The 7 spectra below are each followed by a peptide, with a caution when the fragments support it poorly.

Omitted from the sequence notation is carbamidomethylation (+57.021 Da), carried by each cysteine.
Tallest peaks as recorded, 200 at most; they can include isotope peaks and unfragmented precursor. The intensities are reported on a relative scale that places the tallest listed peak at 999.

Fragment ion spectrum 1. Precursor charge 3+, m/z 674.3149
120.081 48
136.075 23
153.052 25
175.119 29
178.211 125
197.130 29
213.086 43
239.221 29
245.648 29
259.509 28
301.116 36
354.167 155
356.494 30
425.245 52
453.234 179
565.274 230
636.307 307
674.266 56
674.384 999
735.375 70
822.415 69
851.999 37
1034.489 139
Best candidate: [-17.0265]-QLEVYAAGGDPDSVAGEFGR (0.90)
Fragment annotation:
* 120.081 = imm. F
* 136.075 = imm. Y
* 175.119 = y1
* 197.130 = a2
* 213.086 = internal DP
* 301.116 = internal AGGD
* 354.167 = b3
* 453.234 = b4
* 565.274 = y5
* 636.307 = y6
* 735.375 = y7
* 822.415 = y8
* 1034.489 = y10

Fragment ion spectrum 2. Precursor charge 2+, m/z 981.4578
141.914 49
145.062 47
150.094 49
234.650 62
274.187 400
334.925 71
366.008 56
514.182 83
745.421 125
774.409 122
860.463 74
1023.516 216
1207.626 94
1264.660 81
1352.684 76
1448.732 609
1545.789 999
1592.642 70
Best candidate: GEDDPPSGALYDALATDVR (0.90)
Fragment annotation:
* 145.062 = internal SG
* 274.187 = y2
* 514.182 = b5
* 745.421 = y7
* 860.463 = y8
* 1023.516 = y9
* 1207.626 = y11
* 1264.660 = y12
* 1448.732 = y14
* 1545.789 = y15

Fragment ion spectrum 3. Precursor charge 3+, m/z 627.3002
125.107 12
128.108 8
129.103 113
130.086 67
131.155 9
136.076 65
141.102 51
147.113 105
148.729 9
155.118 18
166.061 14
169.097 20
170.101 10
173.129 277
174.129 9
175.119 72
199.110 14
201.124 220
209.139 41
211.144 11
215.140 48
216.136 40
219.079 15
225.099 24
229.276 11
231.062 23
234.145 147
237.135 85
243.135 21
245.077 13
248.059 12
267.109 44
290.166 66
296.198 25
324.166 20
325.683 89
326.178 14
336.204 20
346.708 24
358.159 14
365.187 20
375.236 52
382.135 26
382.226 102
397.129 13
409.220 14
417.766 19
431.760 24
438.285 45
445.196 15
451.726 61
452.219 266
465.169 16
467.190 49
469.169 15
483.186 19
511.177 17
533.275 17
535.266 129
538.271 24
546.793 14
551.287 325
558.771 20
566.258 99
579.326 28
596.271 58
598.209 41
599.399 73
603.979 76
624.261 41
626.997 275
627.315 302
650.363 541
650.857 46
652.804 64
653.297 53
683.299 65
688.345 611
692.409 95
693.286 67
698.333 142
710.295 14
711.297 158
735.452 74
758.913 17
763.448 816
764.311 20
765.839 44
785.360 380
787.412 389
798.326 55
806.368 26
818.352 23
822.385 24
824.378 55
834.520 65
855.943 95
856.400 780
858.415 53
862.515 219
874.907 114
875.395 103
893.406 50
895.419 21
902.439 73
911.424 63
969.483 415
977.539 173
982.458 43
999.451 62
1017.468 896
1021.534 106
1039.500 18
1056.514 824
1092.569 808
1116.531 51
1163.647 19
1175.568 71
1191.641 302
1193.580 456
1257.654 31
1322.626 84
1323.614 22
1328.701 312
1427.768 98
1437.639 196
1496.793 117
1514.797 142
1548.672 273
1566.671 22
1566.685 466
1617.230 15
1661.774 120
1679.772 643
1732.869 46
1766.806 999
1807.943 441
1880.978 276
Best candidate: LSIEDEHSIASYCSIR (0.99)
Fragment annotation:
* 136.076 = imm. Y
* 173.129 = a2
* 175.119 = y1
* 201.124 = b2
* 215.140 = internal IE-CO
* 225.099 = internal HS
* 243.135 = internal IE
* 245.077 = internal ED
* 267.109 = internal EH
* 296.198 = b3-H2O
* 358.159 = internal IED
* 375.236 = y3
* 382.135 = internal DEH
* 409.220 = internal HSIA
* 445.196 = internal SIED
* 469.169 = internal DEHS
* 511.177 = internal EDEH
* 535.266 = y4
* 652.804 = y11-H2O^2+
* 653.297 = y11-NH3^2+
* 698.333 = y5
* 785.360 = y6
* 806.368 = b7-H2O
* 824.378 = b7
* 856.400 = y7
* 874.907 = y15-H2O^2+
* 875.395 = y15-NH3^2+
* 893.406 = b8-H2O
* 911.424 = b8
* 969.483 = y8
* 1039.500 = y9-NH3
* 1056.514 = y9
* 1175.568 = y10-H2O
* 1193.580 = y10
* 1322.626 = y11
* 1437.639 = y12
* 1548.672 = y13-H2O
* 1566.685 = y13
* 1661.774 = y14-H2O
* 1679.772 = y14
* 1766.806 = y15

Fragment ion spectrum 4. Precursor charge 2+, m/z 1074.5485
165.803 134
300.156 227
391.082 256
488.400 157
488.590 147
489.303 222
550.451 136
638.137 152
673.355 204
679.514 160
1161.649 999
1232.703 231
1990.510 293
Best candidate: DALMNEELAPYIEAVLTQK (0.60); another sequence or form (0.40)
Fragment annotation:
* 300.156 = b3
* 489.303 = y4
* 673.355 = internal PYIEAV
* 1161.649 = y10
* 1232.703 = y11

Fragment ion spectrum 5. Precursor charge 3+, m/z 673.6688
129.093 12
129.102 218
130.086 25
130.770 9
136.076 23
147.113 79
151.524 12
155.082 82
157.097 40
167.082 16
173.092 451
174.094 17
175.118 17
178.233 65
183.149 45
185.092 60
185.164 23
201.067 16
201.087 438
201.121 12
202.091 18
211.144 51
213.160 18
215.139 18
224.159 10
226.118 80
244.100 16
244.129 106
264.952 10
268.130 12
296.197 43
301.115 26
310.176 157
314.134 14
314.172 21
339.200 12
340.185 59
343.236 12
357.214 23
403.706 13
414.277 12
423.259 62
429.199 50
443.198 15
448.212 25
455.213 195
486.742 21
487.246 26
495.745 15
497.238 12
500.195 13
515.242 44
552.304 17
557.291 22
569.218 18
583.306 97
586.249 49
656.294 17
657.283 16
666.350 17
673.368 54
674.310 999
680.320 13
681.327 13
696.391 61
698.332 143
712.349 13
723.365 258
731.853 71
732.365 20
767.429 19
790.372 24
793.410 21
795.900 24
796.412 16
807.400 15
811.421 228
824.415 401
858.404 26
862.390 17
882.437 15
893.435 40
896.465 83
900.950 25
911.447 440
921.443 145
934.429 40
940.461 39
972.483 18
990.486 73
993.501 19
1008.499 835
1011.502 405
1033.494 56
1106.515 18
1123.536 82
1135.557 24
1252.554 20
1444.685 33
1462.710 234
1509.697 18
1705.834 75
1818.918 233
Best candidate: AELDKPLEDPSTGNEIYK (0.99)
Fragment annotation:
* 129.102 = y1-H2O
* 130.086 = y1-NH3
* 136.076 = imm. Y
* 147.113 = y1
* 157.097 = internal PS-CO
* 167.082 = internal PS-H2O
* 173.092 = a2
* 174.094 = a2 M+1
* 183.149 = internal PL-CO
* 185.092 = internal PS
* 201.087 = b2
* 202.091 = b2 M+1
* 211.144 = internal PL
* 244.129 = internal DK
* 301.115 = internal GNE
* 310.176 = y2
* 314.172 = b3
* 340.185 = internal PLE
* 357.214 = internal LDK
* 403.706 = y7-H2O^2+
* 423.259 = y3
* 429.199 = b4
* 455.213 = internal PLED
* 495.745 = y9-H2O^2+
* 552.304 = y4
* 557.291 = b5
* 586.249 = internal PSTGNE
* 666.350 = y5
* 723.365 = y6
* 731.853 = y13^2+
* 767.429 = b7
* 790.372 = b15-NH3^2+
* 795.900 = y14^2+
* 807.400 = y7-NH3
* 824.415 = y7
* 893.435 = y8-H2O
* 896.465 = b8
* 900.950 = y16-H2O^2+
* 911.447 = y8
* 990.486 = y9-H2O
* 993.501 = b9-H2O
* 1008.499 = y9
* 1011.502 = b9
* 1106.515 = y10-NH3
* 1123.536 = y10
* 1252.554 = y11
* 1444.685 = y13-H2O
* 1462.710 = y13
* 1705.834 = y15
* 1818.918 = y16

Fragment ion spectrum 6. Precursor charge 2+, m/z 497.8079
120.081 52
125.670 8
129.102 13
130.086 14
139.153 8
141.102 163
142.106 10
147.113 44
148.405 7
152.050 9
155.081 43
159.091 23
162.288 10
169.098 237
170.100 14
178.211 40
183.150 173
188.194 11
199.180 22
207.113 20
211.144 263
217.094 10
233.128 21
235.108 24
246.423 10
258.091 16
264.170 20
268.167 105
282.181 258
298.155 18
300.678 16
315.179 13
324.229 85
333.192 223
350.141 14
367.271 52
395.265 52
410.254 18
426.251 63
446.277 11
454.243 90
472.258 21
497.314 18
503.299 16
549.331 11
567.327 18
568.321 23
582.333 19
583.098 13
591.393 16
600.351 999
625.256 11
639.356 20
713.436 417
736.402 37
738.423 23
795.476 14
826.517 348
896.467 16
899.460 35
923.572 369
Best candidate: APLLPGIWK (0.99)
Fragment annotation:
* 129.102 = y1-H2O
* 130.086 = y1-NH3
* 141.102 = a2
* 142.106 = a2 M+1
* 147.113 = y1
* 155.081 = internal PG
* 159.091 = imm. W
* 169.098 = b2
* 170.100 = b2 M+1
* 183.150 = internal PL-CO
* 211.144 = internal PL
* 264.170 = b3-H2O
* 268.167 = internal LPG
* 282.181 = b3
* 300.678 = y5^2+
* 315.179 = y2-H2O
* 324.229 = internal PLL
* 333.192 = y2
* 367.271 = a4
* 395.265 = b4
* 446.277 = y3
* 454.243 = internal PGIW
* 503.299 = y4
* 600.351 = y5
* 713.436 = y6
* 826.517 = y7
* 923.572 = y8

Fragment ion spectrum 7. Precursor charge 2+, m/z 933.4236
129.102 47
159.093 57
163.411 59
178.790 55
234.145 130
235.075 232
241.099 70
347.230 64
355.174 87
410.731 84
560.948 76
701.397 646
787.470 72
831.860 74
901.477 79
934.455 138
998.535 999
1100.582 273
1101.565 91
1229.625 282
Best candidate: M[+15.9949]SGSCVETPEAPAWLSK (0.90)
Fragment annotation:
* 129.102 = y1-H2O
* 159.093 = imm. W
* 234.145 = y2
* 235.075 = b2
* 347.230 = y3
* 355.174 = internal PAW
* 701.397 = y6
* 901.477 = y8
* 998.535 = y9

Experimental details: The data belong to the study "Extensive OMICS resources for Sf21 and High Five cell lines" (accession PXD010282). Species listed for the study: Spodoptera frugiperda and Trichoplusia ni. Proteolysis was carried out with trypsin. Where isotope peaks gave a fragment's charge, it was converted to its singly charged m/z.